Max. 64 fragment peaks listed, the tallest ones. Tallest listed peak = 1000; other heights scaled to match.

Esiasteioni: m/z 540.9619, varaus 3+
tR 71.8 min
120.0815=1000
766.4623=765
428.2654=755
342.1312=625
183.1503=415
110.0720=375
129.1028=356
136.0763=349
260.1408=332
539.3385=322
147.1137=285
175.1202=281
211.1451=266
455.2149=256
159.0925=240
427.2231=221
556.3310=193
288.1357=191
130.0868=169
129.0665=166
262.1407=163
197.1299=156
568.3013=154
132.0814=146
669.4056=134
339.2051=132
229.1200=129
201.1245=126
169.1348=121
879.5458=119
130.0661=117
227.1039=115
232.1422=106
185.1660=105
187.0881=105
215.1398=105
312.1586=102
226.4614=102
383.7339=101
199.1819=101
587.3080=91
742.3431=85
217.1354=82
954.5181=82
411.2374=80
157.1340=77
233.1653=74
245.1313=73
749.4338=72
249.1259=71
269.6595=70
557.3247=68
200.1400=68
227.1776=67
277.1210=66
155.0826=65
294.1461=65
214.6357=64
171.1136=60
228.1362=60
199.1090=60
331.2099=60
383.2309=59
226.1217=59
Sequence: TWPEDILPLQPVGR, favoured, 70%; TWPEDIIPLQPVGR, outside chance, 30%
Mass alone cannot separate the I and L versions.
Fragment assignments under the best match: {"immonium W": 159.0925, "y1": 175.1202, "y4++": 214.6357, "y2": 232.1422, "a2": 260.1408, "b2": 288.1357, "y3": 331.2099, "int. PLQ": 339.2051, "int. PED": 342.1312, "y7++": 383.7339, "y4-NH3": 411.2374, "y4": 428.2654, "int. PEDI": 455.2149, "y5": 556.3310, "int. PEDIL": 568.3013, "y6": 669.4056, "b6": 742.3431, "y7-NH3": 749.4338, "y7": 766.4623, "y8": 879.5458}

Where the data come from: Cleaved with trypsin. The spectra were recorded with HCD fragmentation.